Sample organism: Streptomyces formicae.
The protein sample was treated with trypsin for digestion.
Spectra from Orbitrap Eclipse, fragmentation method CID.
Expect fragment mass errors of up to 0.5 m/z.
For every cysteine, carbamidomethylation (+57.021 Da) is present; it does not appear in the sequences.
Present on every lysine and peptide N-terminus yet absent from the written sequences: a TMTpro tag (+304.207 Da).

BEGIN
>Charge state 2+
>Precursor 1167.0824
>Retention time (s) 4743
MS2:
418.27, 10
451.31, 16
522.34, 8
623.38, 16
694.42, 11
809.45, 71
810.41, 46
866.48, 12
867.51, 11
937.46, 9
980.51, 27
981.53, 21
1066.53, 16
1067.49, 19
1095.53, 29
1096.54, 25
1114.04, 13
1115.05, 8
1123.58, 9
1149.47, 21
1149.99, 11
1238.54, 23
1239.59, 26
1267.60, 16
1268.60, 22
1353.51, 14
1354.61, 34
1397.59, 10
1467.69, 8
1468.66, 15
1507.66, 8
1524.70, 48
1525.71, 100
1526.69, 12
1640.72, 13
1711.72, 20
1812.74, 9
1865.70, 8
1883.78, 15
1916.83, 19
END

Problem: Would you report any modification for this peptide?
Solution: No, there is none to report.

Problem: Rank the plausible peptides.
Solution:
1. LFEDGAEGDDNGWTAK (prob. 99%)

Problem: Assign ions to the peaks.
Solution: b1 (418.27) | y1 (451.31) | y2 (522.34) | y3 (623.38) | b3 (694.42) | y4 or b4 (809.45) | y5 or b5 (866.48) | b6 (937.46) | y6 (980.51) | y6 M+1 (981.53) | b7 (1066.53) | y7 (1095.53) | y7 M+1 (1096.54) | b8 (1123.58) | b9 (1238.54) | y9 (1267.60) | b10 (1353.51) | b12-NH3 or y12-NH3 (1507.66) | y12 (1524.70) | b15-NH3 (1865.70)